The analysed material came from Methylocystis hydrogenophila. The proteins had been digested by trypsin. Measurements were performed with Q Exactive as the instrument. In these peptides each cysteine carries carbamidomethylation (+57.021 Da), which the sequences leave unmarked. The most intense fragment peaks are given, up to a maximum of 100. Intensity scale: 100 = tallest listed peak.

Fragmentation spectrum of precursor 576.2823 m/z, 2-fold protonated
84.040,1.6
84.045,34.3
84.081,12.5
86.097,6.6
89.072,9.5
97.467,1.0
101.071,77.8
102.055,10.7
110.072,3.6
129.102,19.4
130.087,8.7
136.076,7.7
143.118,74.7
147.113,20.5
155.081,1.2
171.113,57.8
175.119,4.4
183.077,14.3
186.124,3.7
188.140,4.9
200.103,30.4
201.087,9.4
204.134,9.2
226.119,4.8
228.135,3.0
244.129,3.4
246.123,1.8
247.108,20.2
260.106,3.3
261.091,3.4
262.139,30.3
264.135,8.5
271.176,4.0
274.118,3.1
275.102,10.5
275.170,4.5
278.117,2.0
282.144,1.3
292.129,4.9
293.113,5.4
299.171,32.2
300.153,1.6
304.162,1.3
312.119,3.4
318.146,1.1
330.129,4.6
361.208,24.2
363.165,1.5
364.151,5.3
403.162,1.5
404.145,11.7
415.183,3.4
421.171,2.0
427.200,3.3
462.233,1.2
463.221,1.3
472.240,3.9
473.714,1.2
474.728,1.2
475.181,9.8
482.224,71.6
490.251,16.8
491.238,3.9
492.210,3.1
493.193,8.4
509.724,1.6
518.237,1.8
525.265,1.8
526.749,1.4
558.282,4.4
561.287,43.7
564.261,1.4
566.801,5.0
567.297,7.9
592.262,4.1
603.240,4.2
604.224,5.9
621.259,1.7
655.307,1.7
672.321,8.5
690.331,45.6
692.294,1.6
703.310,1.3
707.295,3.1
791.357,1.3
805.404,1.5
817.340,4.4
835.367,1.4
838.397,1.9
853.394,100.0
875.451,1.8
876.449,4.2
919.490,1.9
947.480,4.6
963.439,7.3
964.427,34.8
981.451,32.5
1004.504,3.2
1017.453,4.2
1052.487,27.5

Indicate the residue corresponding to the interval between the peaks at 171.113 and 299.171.
For a gap of 128.058, the match is glutamine (Q), with residue mass 128.059.

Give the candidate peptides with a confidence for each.
  VAQYEAEVDK	high, 99%

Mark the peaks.
84.05 (imm(E-H2O)); 84.08 (imm(K-NH3)); 101.07 (imm(Q)); 102.06 (imm(E)); 129.10 (y1-H2O); 130.09 (y1-NH3); 136.08 (imm(Y)); 143.12 (a2); 147.11 (y1); 171.11 (b2); 183.08 (int EA-H2O); 200.10 (int AQ); 201.09 (int EA); 244.13 (y2-H2O); 262.14 (y2); 264.14 (int QY-CO); 271.18 (a3); 275.10 (int YE-H2O); 282.14 (b3-NH3); 292.13 (int QY); 293.11 (int YE); 299.17 (b3); 300.15 (int AEV); 312.12 (int EAE-H2O); 330.13 (int EAE); 361.21 (y3); 363.17 (int AQY); 364.15 (int YEA); 403.16 (int QYE-H2O); 415.18 (int AEVD); 421.17 (int QYE); 427.20 (y7 2+); 462.23 (b4); 472.24 (y4-H2O); 482.22 (y8-H2O 2+); 490.25 (y4); 492.21 (int AQYE); 493.19 (int YEAE); 518.24 (y9-NH3 2+); 526.75 (y9 2+); 561.29 (y5); 672.32 (y6-H2O); 690.33 (y6); 791.36 (b7); 853.39 (y7); 963.44 (y8-H2O); 964.43 (y8-NH3); 981.45 (y8); 1052.49 (y9)

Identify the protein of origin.
Bifunctional metallophosphatase/5'-nucleotidase (EHO51_04620, A0A3G8M278, Methylocystis rosea), residues 293 to 302.

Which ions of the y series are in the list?
y1, y2, y3, y4, y5, y6, y7, y8 and y9.

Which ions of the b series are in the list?
b2, b3, b4 and b7.